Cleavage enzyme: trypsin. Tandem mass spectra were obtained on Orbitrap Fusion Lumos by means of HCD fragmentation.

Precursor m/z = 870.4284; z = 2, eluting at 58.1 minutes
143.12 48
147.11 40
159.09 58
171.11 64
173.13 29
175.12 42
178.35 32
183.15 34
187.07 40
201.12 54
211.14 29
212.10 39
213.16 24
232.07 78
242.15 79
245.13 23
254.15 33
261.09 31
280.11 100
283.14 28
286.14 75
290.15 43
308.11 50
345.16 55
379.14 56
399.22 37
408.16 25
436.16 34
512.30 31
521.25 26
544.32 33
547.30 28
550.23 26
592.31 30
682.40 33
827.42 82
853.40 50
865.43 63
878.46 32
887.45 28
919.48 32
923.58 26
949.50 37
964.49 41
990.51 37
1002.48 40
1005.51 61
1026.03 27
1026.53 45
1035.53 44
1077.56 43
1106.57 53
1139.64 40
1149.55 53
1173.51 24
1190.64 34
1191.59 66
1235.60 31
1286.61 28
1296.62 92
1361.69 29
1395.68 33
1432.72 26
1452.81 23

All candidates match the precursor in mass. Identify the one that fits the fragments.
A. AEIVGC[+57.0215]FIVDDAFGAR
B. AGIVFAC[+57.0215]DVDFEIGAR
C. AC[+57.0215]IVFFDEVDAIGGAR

Candidate C.

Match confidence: firm, 99%
Peak labels: 175.12: y1, 232.07: b2, 345.16: b3, 544.32: y6, 887.45: y9, 1002.48: y10, 1149.55: y11, 1296.62: y12, 1395.68: y13